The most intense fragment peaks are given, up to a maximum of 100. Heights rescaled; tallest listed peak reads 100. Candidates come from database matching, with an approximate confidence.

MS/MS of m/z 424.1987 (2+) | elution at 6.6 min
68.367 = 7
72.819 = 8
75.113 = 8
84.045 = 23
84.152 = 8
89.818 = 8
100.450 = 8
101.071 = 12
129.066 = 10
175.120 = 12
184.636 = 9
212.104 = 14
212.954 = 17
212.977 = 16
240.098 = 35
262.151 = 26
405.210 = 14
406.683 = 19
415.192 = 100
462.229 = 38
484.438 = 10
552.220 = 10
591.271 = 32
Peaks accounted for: 175.120 y1; 262.151 y2; 405.210 y3; 462.229 y4; 591.271 y5; 240.098 b2-17; 101.071 a1; 415.192 precursor-18^2; 84.045 imm. E-18
Top candidate: QQEGE[+14.0157]SR, probability 0.90
Modifications: methylation on E5
Chemical formula: C32H54N12O15
Share of listed intensity explained: 66%
Backbone bonds with an ion: 5 of 6
Neutral mass: 846.383 Da

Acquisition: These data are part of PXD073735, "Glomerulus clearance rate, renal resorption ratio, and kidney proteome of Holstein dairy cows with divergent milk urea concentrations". This sample is of Bos taurus origin. Sample details: strain: German Holstein; material: kidney cortex and medulla; medium: total mixed ration, 15% crude protein. enzyme=trypsin. Note that the instrument was Q Exactive HF.